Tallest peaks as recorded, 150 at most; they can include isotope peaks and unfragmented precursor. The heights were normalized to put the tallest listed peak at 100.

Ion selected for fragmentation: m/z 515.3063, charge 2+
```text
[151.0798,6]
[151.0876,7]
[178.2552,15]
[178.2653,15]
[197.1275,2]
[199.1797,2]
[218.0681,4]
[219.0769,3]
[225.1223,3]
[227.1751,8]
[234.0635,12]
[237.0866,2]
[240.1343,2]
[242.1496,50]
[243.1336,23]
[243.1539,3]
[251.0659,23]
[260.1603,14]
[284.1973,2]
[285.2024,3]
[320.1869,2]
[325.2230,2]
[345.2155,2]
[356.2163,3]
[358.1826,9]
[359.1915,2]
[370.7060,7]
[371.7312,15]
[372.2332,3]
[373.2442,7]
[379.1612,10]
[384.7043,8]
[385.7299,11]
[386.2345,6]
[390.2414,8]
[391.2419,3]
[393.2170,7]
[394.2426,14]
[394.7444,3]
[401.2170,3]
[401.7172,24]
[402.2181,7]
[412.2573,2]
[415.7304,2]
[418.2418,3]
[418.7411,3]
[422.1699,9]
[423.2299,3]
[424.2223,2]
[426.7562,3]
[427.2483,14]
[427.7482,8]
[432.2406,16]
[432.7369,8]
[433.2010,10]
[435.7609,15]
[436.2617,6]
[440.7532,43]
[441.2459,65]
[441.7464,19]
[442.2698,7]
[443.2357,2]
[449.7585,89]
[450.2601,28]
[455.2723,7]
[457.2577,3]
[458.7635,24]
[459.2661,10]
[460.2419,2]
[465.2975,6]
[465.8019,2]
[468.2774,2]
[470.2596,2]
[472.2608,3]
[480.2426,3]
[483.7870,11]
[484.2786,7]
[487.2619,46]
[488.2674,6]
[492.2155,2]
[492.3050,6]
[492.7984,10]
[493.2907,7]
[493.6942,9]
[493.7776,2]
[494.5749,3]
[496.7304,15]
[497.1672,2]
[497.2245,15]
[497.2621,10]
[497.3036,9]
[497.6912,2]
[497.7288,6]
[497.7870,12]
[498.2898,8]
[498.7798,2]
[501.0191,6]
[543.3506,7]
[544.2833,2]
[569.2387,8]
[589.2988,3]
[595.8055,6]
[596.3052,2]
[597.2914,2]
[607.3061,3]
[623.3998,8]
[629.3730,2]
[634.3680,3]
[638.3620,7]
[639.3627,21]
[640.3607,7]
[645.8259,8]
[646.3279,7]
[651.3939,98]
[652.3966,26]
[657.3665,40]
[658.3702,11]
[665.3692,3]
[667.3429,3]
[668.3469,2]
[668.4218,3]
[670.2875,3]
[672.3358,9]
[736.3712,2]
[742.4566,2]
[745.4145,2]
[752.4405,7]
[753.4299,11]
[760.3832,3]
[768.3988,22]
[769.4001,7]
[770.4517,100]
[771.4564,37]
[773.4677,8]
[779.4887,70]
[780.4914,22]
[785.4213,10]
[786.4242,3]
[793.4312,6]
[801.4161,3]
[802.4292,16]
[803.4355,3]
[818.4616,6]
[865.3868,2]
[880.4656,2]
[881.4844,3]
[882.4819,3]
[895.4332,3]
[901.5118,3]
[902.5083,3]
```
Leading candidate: KRSDGLLQL (confidence 99%)
Modified residues: none | Theoretical neutral mass: 1028.5978 Da | Intensity explained: 43% | Cleavages seen: 7 of 8 | From protein: Pleckstrin homology-like domain family A member 1 (PHLDA1, Q8WV24) | Taxon: Homo sapiens | Order not fixed by the main ion series: S3-D4
Ions assigned: {"260.16": "y2", "373.24": "y3", "543.35": "y5", "745.41": "y7", "901.51": "y8", "285.20": "b2", "487.26": "b4", "544.28": "b5", "657.37": "b6", "770.45": "b7", "385.73": "b7++", "449.76": "b8++", "242.15": "y2-H2O", "243.13": "y2-NH3", "356.22": "y3-NH3", "639.36": "b6-H2O", "752.44": "b7-H2O", "753.43": "b7-NH3", "881.48": "b8-NH3", "440.75": "b8-H2O++", "441.25": "b8-NH3++", "459.27": "a4", "629.37": "a6", "742.46": "a7", "284.20": "internal GLL", "412.26": "internal GLLQ", "243.15": "y2-H2O isotope", "386.23": "b7++ isotope", "441.75": "b8-NH3++ isotope", "450.26": "b8++ isotope", "488.27": "b4 isotope", "640.36": "b6-H2O isotope", "658.37": "b6 isotope", "771.46": "b7 isotope", "882.48": "b8-NH3 isotope", "902.51": "y8 isotope"}
Probable second peptide in the scan: ASLSTFQQM(+15.99), 2+, precursor 514.74. Ions: b4 359.19, y3 422.17, b5 460.24, y4 569.24, b6 607.31, y5 670.29

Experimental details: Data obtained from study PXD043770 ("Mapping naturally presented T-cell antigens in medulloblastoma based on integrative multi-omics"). Species of origin: Homo sapiens. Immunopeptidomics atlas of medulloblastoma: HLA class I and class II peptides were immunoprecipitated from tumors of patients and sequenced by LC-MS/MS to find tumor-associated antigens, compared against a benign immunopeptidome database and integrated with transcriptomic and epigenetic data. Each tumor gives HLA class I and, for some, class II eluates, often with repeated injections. Tissue lysed in CHAPS buffer; HLA-I (W6/32) and HLA-II (Tü39/L243) immunoaffinity purification, TFA elution, ultrafiltration; some ZipTip C18 desalted, others direct injection; label-free DDA on Orbitrap Fusion Lumos. Sample conditions: material: brain tumor tissue; clinical group: medulloblastoma; extract: HLA class I immunoprecipitation (W6/32). Which protease was used? None; the peptides were measured undigested. The fragmentation method was CID, and the measurements were made on Orbitrap Fusion Lumos.